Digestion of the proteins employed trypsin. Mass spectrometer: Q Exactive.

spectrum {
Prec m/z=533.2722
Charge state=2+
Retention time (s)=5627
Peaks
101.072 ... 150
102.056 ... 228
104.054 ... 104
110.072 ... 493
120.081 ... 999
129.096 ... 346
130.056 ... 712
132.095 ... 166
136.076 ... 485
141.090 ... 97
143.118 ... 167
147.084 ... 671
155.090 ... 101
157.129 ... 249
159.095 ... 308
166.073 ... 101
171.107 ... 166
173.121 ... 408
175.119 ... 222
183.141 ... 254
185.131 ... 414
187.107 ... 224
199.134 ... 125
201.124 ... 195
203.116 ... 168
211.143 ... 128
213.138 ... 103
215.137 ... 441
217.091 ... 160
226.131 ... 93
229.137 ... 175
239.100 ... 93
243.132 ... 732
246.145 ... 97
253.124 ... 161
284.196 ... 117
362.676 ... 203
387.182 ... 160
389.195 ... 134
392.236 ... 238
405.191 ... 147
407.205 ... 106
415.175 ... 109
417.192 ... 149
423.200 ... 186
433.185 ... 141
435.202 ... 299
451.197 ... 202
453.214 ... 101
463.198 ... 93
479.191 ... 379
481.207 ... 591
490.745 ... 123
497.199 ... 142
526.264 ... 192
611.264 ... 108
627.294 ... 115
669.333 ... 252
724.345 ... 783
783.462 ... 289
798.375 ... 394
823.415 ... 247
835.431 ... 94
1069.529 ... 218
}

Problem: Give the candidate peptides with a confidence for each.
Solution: LEVPSSMFR
Conf.: 98%

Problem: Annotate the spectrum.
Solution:
102.056  imm. E
104.054  imm. M
120.081  imm. F
175.119  y1
215.137  a2
243.132  b2
362.676  y6^2
627.294  y5
724.345  y6
823.415  y7